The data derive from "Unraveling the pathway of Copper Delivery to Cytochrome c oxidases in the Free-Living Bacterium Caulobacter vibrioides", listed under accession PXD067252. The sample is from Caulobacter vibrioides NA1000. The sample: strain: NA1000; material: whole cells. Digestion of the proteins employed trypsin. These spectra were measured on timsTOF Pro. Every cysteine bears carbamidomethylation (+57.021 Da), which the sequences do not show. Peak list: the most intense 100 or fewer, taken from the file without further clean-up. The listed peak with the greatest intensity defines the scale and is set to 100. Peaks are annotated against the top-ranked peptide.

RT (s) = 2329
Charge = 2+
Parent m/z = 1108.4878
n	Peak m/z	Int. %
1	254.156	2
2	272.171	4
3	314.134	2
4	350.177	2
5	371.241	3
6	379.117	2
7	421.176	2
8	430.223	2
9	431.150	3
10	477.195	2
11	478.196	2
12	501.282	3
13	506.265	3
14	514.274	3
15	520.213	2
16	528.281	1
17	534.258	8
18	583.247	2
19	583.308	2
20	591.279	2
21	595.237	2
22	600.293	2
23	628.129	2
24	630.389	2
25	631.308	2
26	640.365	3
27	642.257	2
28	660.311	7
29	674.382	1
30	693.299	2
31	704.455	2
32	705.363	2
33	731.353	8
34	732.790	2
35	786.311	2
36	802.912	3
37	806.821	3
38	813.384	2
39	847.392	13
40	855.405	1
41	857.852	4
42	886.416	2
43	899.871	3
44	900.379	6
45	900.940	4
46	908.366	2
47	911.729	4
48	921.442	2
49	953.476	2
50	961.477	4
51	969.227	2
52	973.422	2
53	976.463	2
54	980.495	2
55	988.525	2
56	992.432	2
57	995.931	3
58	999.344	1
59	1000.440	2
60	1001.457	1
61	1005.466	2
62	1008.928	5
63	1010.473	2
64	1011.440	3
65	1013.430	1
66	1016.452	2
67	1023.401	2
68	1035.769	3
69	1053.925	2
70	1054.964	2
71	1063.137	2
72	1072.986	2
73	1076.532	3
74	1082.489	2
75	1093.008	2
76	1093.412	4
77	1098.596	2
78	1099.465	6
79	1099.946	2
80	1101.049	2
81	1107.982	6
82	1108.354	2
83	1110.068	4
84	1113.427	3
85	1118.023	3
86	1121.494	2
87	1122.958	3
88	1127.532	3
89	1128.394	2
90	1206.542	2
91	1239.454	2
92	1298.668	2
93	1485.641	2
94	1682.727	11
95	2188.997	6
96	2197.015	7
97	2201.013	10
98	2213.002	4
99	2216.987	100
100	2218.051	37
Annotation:
272.171 → y2 +PR
371.241 → y3 +V
660.311 → y5 +CE
731.353 → y6 +A
1206.542 → y10
1682.727 → y14
534.258 → b5
631.308 → b6 +P
847.392 → b8 +TD
1485.641 → b13
813.384 → y7-NH3
992.432 → b9-H2O
506.265 → a5
1099.465 → parent-H2O 2+
Ranking:
1. ISAFDPTDYSCQ[Deamidated]VACEVPR: 70%